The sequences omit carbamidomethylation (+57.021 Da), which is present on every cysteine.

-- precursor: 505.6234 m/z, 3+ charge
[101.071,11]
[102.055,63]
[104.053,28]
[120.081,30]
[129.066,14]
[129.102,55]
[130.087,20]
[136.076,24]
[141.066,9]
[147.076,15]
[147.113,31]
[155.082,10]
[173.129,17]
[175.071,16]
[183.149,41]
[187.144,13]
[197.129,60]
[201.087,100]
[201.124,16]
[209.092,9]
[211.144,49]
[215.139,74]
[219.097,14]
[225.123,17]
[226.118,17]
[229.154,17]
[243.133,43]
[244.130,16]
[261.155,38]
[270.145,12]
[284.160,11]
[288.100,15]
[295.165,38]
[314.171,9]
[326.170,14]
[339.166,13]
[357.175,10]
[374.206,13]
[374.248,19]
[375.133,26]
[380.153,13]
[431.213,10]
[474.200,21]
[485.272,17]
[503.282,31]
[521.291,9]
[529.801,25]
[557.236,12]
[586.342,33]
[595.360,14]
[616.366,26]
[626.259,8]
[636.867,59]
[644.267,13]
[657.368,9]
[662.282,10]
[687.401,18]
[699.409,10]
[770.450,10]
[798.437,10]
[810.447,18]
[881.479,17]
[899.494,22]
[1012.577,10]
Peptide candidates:
1) ELTLRSQALELNK	firm, 99%
Modified residues: none | Elemental formula: C65H115N19O22 | Mass error: +1.3 ppm | Intensity explained: 49% | Cleavages seen: 8 of 12 | From protein: E3 ubiquitin-protein ligase BRE1B (RNF40, O75150) | Residues: 848-860 | Measured neutral mass: 1513.848 Da | Residues the ladder does not order: E1-L2, R5-Q7, E10-L11
Peaks accounted for: {"Q immonium": 101.071, "a1": 102.055, "y1-H2O": 129.102, "y1-NH3": 130.087, "y1": 147.113, "a2": 215.139, "b2-H2O": 225.123, "b2": 243.133, "y2-NH3": 244.130, "y2": 261.155, "int. ALE": 314.171, "b3-H2O": 326.170, "int. ELN-H2O": 339.166, "int. ELN": 357.175, "y4-H2O": 485.272, "y4": 503.282, "y9-NH3^2+": 521.291, "y9^2+": 529.801, "y10^2+": 586.342, "b5-H2O": 595.360, "y5": 616.366, "y11^2+": 636.867, "y6": 687.401, "y7-NH3": 798.437, "b7-H2O": 810.447, "b8-H2O": 881.479, "b8": 899.494, "b9": 1012.577}

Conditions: Sample: Homo sapiens. Sample details: method: Q Exactive, LC-MS/MS. Proteins were proteolysed with trypsin. Spectra were acquired by HCD fragmentation.